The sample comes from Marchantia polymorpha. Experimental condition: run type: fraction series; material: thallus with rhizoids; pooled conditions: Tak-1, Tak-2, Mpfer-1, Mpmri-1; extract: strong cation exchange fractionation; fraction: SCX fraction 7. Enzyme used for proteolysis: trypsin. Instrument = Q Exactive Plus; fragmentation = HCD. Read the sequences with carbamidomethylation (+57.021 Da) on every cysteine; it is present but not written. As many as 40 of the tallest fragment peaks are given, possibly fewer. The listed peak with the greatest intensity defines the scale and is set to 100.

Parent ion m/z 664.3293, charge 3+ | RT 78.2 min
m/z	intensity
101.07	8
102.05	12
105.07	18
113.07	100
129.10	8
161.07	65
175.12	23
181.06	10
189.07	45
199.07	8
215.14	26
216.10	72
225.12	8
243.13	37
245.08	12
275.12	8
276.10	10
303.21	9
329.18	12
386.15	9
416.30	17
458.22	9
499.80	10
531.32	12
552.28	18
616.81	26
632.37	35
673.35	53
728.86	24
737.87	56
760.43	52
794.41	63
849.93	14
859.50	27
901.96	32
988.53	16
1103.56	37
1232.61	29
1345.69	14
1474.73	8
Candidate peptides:
1) GMSQLELEDEVQTDLKR (confidence 0.99)
Modifications: none | Elemental formula: C82H139N23O32S | Monoisotopic mass: 1989.9677 Da | Precursor mass error: -0.8 ppm | Share of listed intensity explained: 85% | Backbone bonds with an ion: 15 of 16 | Source protein: Coatomer subunit beta (AXG93_369s1130, A0A176VSJ2) | Residues whose order the peaks leave open: G1-M2
Labelled peaks: y1+ +R = 175.12, y2+ +K = 303.21, y3+ +L = 416.30, y4+ +D = 531.32, y5+ +T = 632.37, y6+ +Q = 760.43, y7+ +V = 859.50, y8+ +E = 988.53, y9+ +D = 1103.56, y9++ = 552.28, y10+ +E = 1232.61, y10++ = 616.81, y11+ +L = 1345.69, y11++ = 673.35, y12+ +E = 1474.73, y12++ = 737.87, y13++ +L = 794.41, y15++ +SQ = 901.96, b2+ +GM = 189.07, b3+ +S = 276.10, y12-H2O++ = 728.86, y14-NH3++ = 849.93, b4-H2O+ = 386.15, a2+ = 161.07, internal LE-CO = 215.14, internal SQ = 216.10, internal LE-H2O = 225.12, internal LE = 243.13, internal ED = 245.08, internal SQL = 329.18, internal SQLE = 458.22, immonium Q = 101.07, immonium E = 102.05